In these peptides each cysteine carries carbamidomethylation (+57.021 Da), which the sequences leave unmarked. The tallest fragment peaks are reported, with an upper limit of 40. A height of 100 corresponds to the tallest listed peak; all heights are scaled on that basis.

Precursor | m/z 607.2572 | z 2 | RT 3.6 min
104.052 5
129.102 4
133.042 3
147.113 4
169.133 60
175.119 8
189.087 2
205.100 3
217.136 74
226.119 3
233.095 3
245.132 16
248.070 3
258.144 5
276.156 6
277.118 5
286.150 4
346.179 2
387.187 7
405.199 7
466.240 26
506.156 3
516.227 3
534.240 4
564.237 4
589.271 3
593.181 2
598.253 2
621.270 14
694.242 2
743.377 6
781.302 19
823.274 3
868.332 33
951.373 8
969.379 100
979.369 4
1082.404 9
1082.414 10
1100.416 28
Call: IMSTCSEEEK [80%] or IMTSCSEEEK [15%]
These differ by one swap of neighbours.
Neutral mass: 1212.500 Da
Peak labels for the leading candidate:
Imm-M 104.05
y1-H2O 129.10
Imm-C(cam) 133.04
y1 147.11
int. ST 189.09
a2 217.14
b2 245.13
int. CS 248.07
y2-H2O 258.14
y2 276.16
y3-H2O 387.19
y3 405.20
int. CSEE 506.16
y4-H2O 516.23
y4 534.24
p-H2O²⁺ 598.25
y5 621.27
y6 781.30
y8-H2O 951.37
y8 969.38
y9-H2O 1082.41
y9 1100.42

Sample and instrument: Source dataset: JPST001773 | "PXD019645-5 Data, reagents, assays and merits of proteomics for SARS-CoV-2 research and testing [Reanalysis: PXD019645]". Peptides were produced with trypsin as the protease. Instrument for these spectra: Orbitrap Fusion Lumos.